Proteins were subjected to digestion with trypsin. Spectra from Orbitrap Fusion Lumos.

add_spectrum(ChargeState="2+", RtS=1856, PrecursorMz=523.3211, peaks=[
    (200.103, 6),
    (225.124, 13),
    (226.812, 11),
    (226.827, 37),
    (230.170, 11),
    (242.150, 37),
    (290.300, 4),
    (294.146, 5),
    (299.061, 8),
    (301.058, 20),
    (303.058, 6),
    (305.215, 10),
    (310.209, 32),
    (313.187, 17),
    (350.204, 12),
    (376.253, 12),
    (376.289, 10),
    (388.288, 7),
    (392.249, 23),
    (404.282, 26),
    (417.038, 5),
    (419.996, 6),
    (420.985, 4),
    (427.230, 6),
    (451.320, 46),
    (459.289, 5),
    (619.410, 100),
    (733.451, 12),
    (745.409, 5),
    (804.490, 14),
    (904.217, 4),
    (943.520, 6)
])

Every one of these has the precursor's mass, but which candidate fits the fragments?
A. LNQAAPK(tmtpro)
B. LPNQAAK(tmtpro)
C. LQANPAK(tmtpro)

C, namely LQANPAK(tmtpro). The number of matched b and y ions is 3 for A, 1 for B and 7 for C.

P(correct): 95%
Assignments: 200.10 int QA, 225.12 b2-17, 242.15 b2, 305.22 cleaved tag, 313.19 b3, 427.23 b4, 451.32 y1, 619.41 y3, 733.45 y4, 804.49 y5